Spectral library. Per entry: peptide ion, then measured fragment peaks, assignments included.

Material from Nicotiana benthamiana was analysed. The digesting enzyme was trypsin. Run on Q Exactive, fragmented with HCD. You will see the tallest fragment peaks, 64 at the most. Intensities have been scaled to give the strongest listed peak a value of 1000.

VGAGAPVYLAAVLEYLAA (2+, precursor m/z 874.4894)
157.096[114] b2
157.133[153]
159.091[96]
161.091[166] y2
185.128[339]
185.163[95]
197.127[106]
211.143[93]
213.159[194]
215.139[96]
219.079[91]
228.133[124] b3
242.149[113] internal AAV
243.133[542]
249.159[208]
257.124[366] internal GAGA
276.101[156]
277.154[256]
285.156[99] b4
286.140[94]
293.113[114]
311.170[125]
328.195[287] a5
348.193[106] internal YLA
356.192[420] b5
360.193[166] internal PVY
361.190[127]
406.198[249] internal LEY
423.222[123]
450.253[216]
473.276[150] internal PVYL
485.770[330]
535.305[589]
544.310[191] internal PVYLA
552.313[100] b7
591.846[344]
615.351[252] internal PVYLAA
647.334[129]
714.416[346]
715.404[166]
760.428[113] y7-H2O
765.371[153]
766.372[160]
774.405[97]
827.502[166]
828.479[241]
829.464[100]
872.474[109]
878.454[109]
899.499[203] b10
956.542[268]
970.532[889] b11
1027.538[94]
1069.601[1000] b12
1113.561[119]
1120.615[105]
1182.687[145] b13
1183.683[162] b13 M+1
1212.662[109]
1227.602[108]
1228.613[128]
1311.723[570] b14
1358.633[119]
1359.642[231]
Est. probability: 99%